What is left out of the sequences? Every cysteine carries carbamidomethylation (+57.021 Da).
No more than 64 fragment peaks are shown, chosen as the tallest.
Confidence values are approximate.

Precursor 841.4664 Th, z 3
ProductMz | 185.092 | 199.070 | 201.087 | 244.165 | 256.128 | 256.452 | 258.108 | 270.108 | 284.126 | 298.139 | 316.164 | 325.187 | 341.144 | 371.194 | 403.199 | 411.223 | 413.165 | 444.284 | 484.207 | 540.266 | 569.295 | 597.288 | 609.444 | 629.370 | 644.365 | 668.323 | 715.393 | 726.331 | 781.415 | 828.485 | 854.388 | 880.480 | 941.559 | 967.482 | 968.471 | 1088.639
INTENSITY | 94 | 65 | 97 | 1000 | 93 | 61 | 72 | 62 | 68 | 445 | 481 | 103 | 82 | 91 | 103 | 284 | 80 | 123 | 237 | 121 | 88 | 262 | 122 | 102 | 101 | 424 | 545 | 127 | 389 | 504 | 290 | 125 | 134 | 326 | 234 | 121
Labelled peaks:
mz,ion
244.17,y2
715.39,y7
828.49,y8
316.16,PAF internal
298.14,PAE internal
668.32,PAELEQ internal
967.48,b9
854.39,b8
411.22,PAEL internal
597.29,b6
484.21,b5
941.56,y9
726.33,b7
444.28,y4
1088.64,y10
540.27,PAELE internal
403.20,SPAF internal
644.37,y6
201.09,AE internal
185.09,SP internal
256.13,a3
371.19,LEQ internal
569.30,a6
413.17,DPAE internal
258.11,EQ internal
284.13,b3
Likeliest peptide: ADPAELEQIVLSPAFILAAESLPK
Match probability: 99%
Next best: -
Mods: none
Formula: C116H188N26O36
Calculated monoisotopic mass: 2521.3680 Da
Precursor error: +3.7 ppm
Share of listed intensity explained: 82%
Backbone bonds with an ion: 13 of 23
Protein: Collagen alpha-3(VI) chain (COL6A3, P12111)
Protein's organism: Homo sapiens
Observed mass: 2521.377 Da
Termini: one end was not made by the enzyme

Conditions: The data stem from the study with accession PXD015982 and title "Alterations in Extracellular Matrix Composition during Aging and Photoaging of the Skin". Sample species: Homo sapiens. Sample details: material: skin, inner arm (sun-protected). The proteins underwent trypsin digestion. Measured on LTQ Orbitrap Velos.